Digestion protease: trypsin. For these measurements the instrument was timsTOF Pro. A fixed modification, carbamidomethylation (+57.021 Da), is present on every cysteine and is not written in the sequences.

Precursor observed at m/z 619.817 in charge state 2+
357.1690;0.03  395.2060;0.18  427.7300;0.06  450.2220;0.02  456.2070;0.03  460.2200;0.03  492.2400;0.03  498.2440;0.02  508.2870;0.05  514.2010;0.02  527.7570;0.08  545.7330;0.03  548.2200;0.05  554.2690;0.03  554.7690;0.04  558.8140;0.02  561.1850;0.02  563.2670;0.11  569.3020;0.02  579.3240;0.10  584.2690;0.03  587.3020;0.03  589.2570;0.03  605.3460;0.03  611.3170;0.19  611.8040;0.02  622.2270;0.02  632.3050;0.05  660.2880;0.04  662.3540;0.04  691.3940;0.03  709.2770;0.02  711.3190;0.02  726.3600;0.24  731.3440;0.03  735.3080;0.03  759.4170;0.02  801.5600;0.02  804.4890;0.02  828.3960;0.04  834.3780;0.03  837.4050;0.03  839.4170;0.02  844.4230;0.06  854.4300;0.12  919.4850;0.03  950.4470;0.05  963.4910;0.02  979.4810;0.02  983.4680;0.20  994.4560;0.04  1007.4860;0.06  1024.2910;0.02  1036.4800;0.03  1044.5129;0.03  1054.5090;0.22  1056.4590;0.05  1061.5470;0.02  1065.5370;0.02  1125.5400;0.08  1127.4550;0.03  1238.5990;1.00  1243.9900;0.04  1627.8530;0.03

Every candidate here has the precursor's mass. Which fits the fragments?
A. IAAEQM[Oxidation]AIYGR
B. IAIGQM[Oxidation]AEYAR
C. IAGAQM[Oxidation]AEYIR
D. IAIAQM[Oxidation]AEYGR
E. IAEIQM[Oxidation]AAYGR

(A)

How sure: near certain, 99%
Marked peaks: 395.21 y3; 492.24 y8++; 508.29 y4; 527.76 y9++; 554.27 y10-H2O++; 554.77 y10-NH3++; 563.27 y10++; 579.32 y5; 726.36 y6; 731.34 b7; 837.41 y7-NH3; 844.42 b8; 854.43 y7; 983.47 y8; 1007.49 b9; 1036.48 y9-H2O; 1054.51 y9; 1061.55 y10-CH4SO; 1125.54 y10